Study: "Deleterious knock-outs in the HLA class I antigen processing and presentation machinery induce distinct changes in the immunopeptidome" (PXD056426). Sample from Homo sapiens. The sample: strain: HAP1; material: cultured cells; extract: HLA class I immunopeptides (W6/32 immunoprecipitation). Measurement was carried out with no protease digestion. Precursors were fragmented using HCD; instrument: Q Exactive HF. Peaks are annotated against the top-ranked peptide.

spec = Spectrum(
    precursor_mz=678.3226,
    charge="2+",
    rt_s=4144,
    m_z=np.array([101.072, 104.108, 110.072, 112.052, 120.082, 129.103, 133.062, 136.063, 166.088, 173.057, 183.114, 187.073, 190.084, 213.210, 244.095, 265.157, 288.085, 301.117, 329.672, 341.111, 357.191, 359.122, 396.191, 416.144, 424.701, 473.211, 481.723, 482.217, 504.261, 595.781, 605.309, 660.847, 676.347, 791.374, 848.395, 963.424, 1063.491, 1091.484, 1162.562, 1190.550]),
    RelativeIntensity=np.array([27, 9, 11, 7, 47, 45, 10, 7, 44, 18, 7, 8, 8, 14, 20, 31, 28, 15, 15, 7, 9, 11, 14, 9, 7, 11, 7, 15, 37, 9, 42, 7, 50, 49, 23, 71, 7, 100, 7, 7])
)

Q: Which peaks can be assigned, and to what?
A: 166.088 (y1 +F) | 265.157 (y2 +V) | 357.191 (b3 +REA) | 504.261 (b4 +F) | 605.309 (b5 +T) | 676.347 (b6 +A) | 791.374 (b7 +D) | 396.191 (b7^2) | 848.395 (b8 +G) | 424.701 (b8^2) | 963.424 (b9 +D) | 482.217 (b9^2) | 1091.484 (b10 +Q) | 1190.550 (b11 +V) | 595.781 (b11^2) | 329.672 (b6-H2O^2) | 473.211 (b9-H2O^2) | 1063.491 (a10) | 1162.562 (a11) | 173.057 (internal DG) | 187.073 (internal AD) | 244.095 (internal DQ) | 288.085 (internal DGD) | 301.117 (internal GDQ) | 359.122 (internal ADGD) | 416.144 (internal DGDQ) | 101.072 (immonium Q) | 120.082 (immonium F)

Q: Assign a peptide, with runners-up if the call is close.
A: REAFTADGDQVF (confidence 99%)

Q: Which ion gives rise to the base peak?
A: m/z: 1091.484 | Ion: b10 | Description: the first 10 residues (REAFTADGDQ), charge 1+

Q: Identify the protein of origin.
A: Structural maintenance of chromosomes protein 6 (SMC6, Q96SB8), residues 634 to 645.

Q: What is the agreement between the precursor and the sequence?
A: m/z calculated: 678.3149. Resulting error: +11.3 ppm.